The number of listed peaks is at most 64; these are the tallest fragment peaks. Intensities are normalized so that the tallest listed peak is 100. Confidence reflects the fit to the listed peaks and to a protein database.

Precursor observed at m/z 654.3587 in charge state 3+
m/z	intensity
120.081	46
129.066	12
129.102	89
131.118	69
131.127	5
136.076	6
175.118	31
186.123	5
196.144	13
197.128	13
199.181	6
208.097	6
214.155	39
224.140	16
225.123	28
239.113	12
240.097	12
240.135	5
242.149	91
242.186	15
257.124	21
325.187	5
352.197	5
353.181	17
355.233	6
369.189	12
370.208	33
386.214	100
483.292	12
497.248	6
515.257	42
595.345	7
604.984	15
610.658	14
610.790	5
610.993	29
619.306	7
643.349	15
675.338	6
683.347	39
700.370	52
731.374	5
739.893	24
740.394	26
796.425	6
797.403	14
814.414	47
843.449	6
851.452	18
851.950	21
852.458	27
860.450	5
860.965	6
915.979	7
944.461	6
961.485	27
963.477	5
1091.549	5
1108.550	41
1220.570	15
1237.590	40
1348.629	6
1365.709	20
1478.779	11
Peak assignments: 386.214: y3+; 242.149: b2+; 700.370: y6+; 814.414: y7+; 120.081: Imm-F; 515.257: y4+; 1108.550: y9+; 1237.590: y10+; 214.155: a2+; 683.347: y11++; 370.208: b3+; 175.118: y1+; 225.123: b2-NH3+; 961.485: y8+; 852.458: y14-NH3++ isotope; 740.394: y12++ isotope; 739.893: y12++; 257.124: int QQ; 851.950: y14-NH3++; 851.452: y14-H2O++; 353.181: b3-NH3+; 224.140: b2-H2O+; 1220.570: y10-NH3+; 242.186: int IK; 643.349: y5+; 369.189: y3-NH3+; 483.292: b4+; 1478.779: y12+; 619.306: y10++; 915.979: y15-NH3++; 796.425: y13++; 497.248: y4-H2O+; 355.233: int QII; 944.461: y8-NH3+; 610.790: y10-NH3++; 352.197: b3-H2O+; 186.123: int GK; 860.450: y14++; 731.374: y12-NH3++
Proposed sequence: IQQIIKEFFNGKEPNR - very strong
Mods: none; Molecular formula: C89H141N25O25; Calculated monoisotopic mass: 1960.0530 Da; Intensity explained: 71%; Bonds covered: 13 of 15; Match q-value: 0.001; Source protein: Endoplasmic reticulum chaperone BIP (PF3D7_0917900, Q8I2X4); Residues: 368-383; Precursor neutral mass: 1960.054 Da

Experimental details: The specimen is from Plasmodium falciparum 3D7. Experimental condition: material: infected red blood cells, mid-trophozoite stage; genotype: PTP7-GFP endogenous tag; treatment: GFP-Trap pull-down of PTP7-GFP; time: mid-trophozoite stage; medium: RPMI 1640 with human serum and AlbuMAX II, human red blood cells; extract: co-immunoprecipitation eluate (GFP-Trap). Enzymatic digestion was performed using trypsin. Acquisition instrument: Q Exactive HF.